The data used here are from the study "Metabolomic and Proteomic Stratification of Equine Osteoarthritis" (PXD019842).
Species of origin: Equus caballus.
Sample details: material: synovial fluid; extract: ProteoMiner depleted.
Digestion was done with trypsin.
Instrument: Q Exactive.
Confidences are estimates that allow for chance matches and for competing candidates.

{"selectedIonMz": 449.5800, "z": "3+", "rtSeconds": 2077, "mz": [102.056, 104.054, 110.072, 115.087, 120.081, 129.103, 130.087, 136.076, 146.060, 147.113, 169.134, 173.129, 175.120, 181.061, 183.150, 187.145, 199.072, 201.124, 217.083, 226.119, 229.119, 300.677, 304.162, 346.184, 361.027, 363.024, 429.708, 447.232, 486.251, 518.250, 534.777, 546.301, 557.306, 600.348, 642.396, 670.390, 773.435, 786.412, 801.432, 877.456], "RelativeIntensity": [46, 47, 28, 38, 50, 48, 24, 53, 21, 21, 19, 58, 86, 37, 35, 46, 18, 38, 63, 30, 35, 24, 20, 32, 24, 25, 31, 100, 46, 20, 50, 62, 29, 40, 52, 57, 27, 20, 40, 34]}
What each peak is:
175.12,y1 +R
346.18,y3 +GN
447.23,y4 +T
546.30,y5 +V
557.31,b5
670.39,b6 +I
801.43,b7 +M
187.15,a2
642.40,a6
773.44,a7
102.06,Imm-E
104.05,Imm-M
Call: TLREGIMVTGNR (0.99)
Modified residues: none
Formula: C55H99N19O18S
Monoisotopic mass: 1345.7136 Da
Backbone bonds with an ion: 6 of 11
Order not fixed by the main ion series: T1-G5, G10-N11